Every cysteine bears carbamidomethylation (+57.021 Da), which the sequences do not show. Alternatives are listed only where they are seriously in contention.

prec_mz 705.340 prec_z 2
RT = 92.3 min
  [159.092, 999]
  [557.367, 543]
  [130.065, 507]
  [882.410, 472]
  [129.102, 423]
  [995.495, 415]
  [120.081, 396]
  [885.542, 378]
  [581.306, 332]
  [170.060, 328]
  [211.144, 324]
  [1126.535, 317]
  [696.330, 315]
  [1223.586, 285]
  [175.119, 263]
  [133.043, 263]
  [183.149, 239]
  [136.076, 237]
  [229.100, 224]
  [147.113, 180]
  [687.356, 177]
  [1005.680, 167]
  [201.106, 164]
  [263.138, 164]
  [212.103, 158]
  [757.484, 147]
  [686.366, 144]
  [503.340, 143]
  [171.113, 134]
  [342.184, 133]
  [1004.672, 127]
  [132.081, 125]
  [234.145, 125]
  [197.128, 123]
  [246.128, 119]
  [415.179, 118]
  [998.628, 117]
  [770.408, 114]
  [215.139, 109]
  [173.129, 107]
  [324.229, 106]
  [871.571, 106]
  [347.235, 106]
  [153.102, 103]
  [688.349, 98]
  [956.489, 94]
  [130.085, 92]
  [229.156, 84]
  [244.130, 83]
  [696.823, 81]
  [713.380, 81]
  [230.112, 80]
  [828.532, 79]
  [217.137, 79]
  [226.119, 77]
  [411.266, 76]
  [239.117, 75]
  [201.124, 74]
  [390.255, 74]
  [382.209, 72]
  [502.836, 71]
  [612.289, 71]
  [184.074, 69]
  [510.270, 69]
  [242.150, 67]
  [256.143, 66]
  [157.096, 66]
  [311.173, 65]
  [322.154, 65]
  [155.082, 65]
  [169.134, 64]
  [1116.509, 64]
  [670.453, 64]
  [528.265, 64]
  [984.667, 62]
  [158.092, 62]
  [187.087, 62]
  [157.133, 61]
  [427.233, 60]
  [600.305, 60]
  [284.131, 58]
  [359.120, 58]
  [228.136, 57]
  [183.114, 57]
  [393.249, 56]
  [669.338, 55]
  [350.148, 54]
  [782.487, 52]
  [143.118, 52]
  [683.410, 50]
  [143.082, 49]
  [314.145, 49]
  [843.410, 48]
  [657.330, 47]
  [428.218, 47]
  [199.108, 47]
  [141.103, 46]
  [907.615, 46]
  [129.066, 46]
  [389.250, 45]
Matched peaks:
mz,ion
159.092,immonium W
882.410,y7
995.495,y8
581.306,y5
1126.535,y9
696.330,y6
1223.586,y10
175.119,y1
136.076,immonium Y
342.184,int. PML
415.179,b3
696.823,precursor-NH3++
510.270,y4
256.143,a2
528.265,b4
158.092,y1-NH3
Likeliest peptide: WPMLWDAYTAR - secure, 99%
Modifications: none; Calculated monoisotopic mass: 1408.6598 Da; Cleavages seen: 8 of 10; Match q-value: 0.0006; Neutral mass: 1408.665 Da

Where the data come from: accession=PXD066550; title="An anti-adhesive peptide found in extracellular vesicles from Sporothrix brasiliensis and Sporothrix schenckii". organism=Sporothrix sp. Enzyme: trypsin. How were the spectra acquired? On Orbitrap Exploris 480, using HCD.